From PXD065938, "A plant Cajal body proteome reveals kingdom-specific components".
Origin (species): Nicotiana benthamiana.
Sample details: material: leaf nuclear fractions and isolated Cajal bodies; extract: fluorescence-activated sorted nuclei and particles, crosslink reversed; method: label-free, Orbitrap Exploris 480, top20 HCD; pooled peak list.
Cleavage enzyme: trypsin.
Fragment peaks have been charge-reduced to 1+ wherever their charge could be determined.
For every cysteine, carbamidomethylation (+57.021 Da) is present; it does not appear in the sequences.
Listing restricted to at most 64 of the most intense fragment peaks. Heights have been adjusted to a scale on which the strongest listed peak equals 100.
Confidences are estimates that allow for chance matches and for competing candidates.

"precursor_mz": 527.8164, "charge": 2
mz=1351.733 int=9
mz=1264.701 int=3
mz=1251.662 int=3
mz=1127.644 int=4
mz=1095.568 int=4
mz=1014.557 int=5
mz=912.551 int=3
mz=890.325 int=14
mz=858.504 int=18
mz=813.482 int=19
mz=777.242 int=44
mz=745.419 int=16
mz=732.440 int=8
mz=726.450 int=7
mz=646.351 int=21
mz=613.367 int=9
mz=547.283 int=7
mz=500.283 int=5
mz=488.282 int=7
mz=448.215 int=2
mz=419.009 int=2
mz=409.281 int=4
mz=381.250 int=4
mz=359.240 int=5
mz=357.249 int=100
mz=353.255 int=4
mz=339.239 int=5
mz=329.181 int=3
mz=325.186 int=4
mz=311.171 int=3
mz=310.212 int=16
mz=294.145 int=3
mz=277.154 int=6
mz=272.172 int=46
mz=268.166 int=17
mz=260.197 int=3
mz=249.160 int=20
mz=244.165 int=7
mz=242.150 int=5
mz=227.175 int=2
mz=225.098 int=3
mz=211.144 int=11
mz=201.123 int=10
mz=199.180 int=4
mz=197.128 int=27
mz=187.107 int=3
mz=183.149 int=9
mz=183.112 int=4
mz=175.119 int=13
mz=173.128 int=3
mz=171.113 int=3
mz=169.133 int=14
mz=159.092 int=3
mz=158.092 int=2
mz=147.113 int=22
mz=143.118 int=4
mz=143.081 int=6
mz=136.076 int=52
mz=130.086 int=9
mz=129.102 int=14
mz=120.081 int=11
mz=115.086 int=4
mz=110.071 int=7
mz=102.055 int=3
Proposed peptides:
  AAVSLILDPR - very strong, 99%
Modifications: none; Elemental formula: C47H83N13O14; Share of listed intensity explained: 17%; Bonds covered: 7 of 9; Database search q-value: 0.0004; Residues the ladder does not order: L7-D8
Interpreted peaks: a2 115.086, b2 143.081, y1-NH3 158.092, y1 175.119, b3 242.150, y2 272.172, b4-H2O 311.171, b4 329.181, y4 500.283, y5 613.367, y6 726.450, y7 813.482, y8 912.551